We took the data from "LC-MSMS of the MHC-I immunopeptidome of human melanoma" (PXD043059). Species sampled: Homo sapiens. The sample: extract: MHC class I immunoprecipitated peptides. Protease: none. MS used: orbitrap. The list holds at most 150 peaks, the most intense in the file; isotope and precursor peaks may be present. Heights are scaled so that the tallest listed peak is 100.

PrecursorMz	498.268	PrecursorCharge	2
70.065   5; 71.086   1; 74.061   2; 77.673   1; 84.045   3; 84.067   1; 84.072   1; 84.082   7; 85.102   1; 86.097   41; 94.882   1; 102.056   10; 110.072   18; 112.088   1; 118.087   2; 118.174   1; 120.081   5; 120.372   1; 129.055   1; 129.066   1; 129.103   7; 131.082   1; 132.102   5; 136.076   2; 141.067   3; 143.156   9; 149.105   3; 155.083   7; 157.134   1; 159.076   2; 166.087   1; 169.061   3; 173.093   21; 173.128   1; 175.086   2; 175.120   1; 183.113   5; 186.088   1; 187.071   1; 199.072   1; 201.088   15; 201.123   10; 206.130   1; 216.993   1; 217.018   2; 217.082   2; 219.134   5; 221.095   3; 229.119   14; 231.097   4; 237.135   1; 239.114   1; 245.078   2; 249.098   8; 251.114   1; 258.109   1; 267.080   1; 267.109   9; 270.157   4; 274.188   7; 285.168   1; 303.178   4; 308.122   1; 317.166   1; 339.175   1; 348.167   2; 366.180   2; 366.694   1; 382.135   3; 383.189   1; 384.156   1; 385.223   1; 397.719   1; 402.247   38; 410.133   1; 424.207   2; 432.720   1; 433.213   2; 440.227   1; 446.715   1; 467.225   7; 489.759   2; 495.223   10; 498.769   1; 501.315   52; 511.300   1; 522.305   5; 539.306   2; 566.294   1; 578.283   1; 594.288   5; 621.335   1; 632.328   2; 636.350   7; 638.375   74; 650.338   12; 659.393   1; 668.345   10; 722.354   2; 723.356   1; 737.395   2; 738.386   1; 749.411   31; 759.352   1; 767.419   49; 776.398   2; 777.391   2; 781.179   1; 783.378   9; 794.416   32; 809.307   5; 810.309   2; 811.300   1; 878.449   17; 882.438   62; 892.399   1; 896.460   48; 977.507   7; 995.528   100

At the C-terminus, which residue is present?
It is valine (V).

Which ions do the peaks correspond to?
- y1, 118.09
- y2, 274.19
- y3, 402.25
- y4, 501.32
- y5, 638.38
- y6, 767.42
- y7, 882.44
- b2, 229.12
- b4, 495.22
- b5, 594.29
- b6, 722.35
- b7, 878.45
- y3-NH3, 385.22
- y6-H2O, 749.41
- y7-H2O(2+), 432.72
- y7-NH3(2+), 433.21
- a2, 201.12
- a4, 467.23
- a5, 566.29
- prec-NH3(2+), 489.76
- prec, 995.53
- int DE-CO, 217.08
- int HV, 237.14
- int EH-CO, 239.11
- int DE, 245.08
- int EH-H2O, 249.10
- int EH, 267.11
- int QR, 285.17
- int EHV-H2O, 348.17
- int EHV, 366.18
- int DEH, 382.14
- immonium E-H2O, 84.05
- immonium L/I, 86.10
- immonium E, 102.06
- immonium H, 110.07
- immonium R-NH3, 112.09
- b6 13C, 723.36

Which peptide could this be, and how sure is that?
LDEHVQRV - near certain, 99%
Further peaks fit a co-eluting peptide: AEGTNFRTV/2 at m/z 497.75, with b2 201.09, y2 219.13, b3 258.11, y4 522.31, y5 636.35, y6 737.40, y7 794.42